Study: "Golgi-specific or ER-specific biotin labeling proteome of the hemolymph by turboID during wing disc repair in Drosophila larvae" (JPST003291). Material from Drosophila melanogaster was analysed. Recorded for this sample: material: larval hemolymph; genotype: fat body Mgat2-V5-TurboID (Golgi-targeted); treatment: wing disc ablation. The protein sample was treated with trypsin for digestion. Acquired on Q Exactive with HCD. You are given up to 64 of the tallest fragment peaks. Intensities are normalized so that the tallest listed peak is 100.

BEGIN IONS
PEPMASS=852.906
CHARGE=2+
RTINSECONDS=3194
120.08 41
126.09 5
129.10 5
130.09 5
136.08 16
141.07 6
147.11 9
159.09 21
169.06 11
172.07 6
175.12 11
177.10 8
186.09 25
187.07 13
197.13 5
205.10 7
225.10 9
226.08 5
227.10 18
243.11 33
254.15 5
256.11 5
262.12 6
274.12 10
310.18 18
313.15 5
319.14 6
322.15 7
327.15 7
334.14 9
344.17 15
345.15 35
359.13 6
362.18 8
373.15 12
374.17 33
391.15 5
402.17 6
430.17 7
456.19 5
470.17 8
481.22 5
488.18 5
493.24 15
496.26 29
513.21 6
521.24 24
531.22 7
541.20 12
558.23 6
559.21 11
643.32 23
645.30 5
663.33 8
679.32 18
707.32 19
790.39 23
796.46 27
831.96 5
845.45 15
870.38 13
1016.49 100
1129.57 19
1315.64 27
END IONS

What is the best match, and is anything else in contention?
ANGFGEIPEFFWYK (prob. 0.98)

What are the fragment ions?
y1 147.11, y2 310.18, y3 496.26, y4 643.32, y5 790.39, y7 1016.49, y8 1129.57, y10 1315.64, b2 186.09, b3 243.11, y1-H2O 129.10, y1-NH3 130.09, b2-NH3 169.06, b3-H2O 225.10, b3-NH3 226.08, b4-NH3 373.15, b5-NH3 430.17, b6-H2O 558.23, b6-NH3 559.21, NG internal 172.07, GF-CO internal 177.10, GE internal 187.07, GF internal 205.10, PE internal 227.10, GFG internal 262.12, NGF internal 319.14, FGE internal 334.14, PEF internal 374.17, FFW internal 481.22, PEFF internal 521.24, PEFFW internal 707.32, PEFFWY internal 870.38, Imm-F 120.08, Imm-Y 136.08, Imm-W 159.09